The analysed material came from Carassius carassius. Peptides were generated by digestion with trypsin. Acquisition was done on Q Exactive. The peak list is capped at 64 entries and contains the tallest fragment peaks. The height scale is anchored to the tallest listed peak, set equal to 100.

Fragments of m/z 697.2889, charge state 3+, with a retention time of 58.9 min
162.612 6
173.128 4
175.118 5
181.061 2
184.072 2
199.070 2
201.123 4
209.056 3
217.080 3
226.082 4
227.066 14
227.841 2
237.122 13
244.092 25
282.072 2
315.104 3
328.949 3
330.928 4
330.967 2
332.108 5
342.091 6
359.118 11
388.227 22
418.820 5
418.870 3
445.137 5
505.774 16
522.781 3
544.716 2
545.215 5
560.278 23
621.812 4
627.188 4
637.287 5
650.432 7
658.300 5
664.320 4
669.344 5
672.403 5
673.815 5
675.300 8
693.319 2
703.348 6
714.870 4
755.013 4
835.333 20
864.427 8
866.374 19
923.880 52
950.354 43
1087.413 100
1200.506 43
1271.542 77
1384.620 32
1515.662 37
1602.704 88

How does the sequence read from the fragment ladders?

The precursor ion (m/z 697.2889, charge 3+) has a neutral mass of 2088.845 Da.

y ions read from the C-terminal end; the starting point is water plus a proton (19.018):
y1 175.118: +156.100 = R
y3 388.227: +213.109 = maybe G + R, or N + V; order not shown
y5 560.278: +172.051 = maybe D + G; order not shown
y6 675.300: +115.022 = perhaps D
y7 835.333: +160.033 = C(+57.02)
y8 950.354: +115.021 = D
y9 1087.413: +137.059 = H
y10 1200.506: +113.093 = L/I
y11 1271.542: +71.036 = A
y12 1384.620: +113.078 = L/I
y13 1515.662: +131.042 = M
y14 1602.704: +87.042 = S
From the final y ion to the whole peptide (MH+): 487.15 = an unresolved gap

Reading from the N-terminal end, the b series starts at a proton (1.007):
b2 244.092: +243.085 = maybe D + Q, or E + N, or G + W; order not shown
b3 359.118: +115.026 = D

b 359.118 plus y 1602.704 differs from the neutral mass plus two protons by 129.04 = E

Combined: (243.085 Da)DESMLALHDC[+57.0215](115.022 Da)(172.051 Da)(213.109 Da)R. These steps give only the mass of each gap. Read L as L or I.

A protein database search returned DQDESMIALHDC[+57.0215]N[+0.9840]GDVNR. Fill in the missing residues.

243.085 Da is DQ, whose residues add up to 243.086.
115.022 Da is N[+0.9840], whose residues add up to 115.027.
172.051 Da is GD, whose residues add up to 172.048.
213.109 Da is VN, whose residues add up to 213.111.
Peptide mass: 2088.848 Da (calculated).

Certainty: high
Fragment matches: y1 (175.118) | internal ES-18 (199.070) | internal ES (217.080) | b2-18 (226.082) | b2-17 (227.066) | b2 (244.092) | internal DES (332.108) | b3-17 (342.091) | b3 (359.118) | y3 (388.227) | y5 (560.278) | y6 (675.300) | y7 (835.333) | y15^2+ (866.374) | y16^2+ (923.880) | y8 (950.354) | y9 (1087.413) | y10 (1200.506) | y11 (1271.542) | y12 (1384.620) | y13 (1515.662) | y14 (1602.704)